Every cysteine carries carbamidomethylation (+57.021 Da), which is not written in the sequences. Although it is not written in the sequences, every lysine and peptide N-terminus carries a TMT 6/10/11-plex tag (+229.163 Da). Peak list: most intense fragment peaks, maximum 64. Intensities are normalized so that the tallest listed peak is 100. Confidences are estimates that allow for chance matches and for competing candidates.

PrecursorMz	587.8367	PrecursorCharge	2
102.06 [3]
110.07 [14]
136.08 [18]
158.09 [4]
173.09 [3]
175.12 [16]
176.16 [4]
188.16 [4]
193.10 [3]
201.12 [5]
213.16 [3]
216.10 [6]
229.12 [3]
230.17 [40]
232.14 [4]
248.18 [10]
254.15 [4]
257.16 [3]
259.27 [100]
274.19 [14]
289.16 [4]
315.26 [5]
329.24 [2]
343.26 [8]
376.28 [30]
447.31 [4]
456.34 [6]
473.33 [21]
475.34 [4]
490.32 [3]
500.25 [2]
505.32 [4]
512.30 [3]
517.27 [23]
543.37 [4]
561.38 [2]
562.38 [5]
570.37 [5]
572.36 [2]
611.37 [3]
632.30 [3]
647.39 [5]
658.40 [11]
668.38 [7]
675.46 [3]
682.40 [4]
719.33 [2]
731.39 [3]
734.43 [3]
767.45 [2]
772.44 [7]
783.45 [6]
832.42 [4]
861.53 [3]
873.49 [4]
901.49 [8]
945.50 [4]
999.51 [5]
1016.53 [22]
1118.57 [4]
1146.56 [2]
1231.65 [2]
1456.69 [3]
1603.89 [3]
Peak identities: 102.06 imm. E, 158.09 y1-NH3+, 175.12 y1+, 230.17 tag ion, 257.16 y2-NH3+, 274.19 y2+, 315.26 a1+, 343.26 b1+, 456.34 b2+, 500.25 y4-NH3+, 517.27 y4+, 543.37 b3+, 632.30 y5+, 658.40 b4+, 719.33 y6+, 772.44 b5+, 832.42 y7+, 873.49 a6+, 901.49 b6+
Shortlist:
1. ILSN[Deamidated]NEVR, very strong, 99%
Mods: deamidation on N4
Molecular formula: C47[13C]4H88N13[15N]O17
Calculated monoisotopic mass: 1173.6556 Da
Error: +2.7 ppm
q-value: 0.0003
Organism: Bacillus subtilis
Neutral mass: 1173.659 Da
Stretches of unproven order: none

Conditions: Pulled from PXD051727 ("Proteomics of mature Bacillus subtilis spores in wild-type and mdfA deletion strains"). The biological material was derived from Bacillus subtilis PY79. The sample: strain: PY79; material: mature spores; extract: high pH reversed-phase peptide fraction; fraction: 2. Enzyme used for proteolysis: trypsin. The mass spectrometer was Orbitrap Fusion.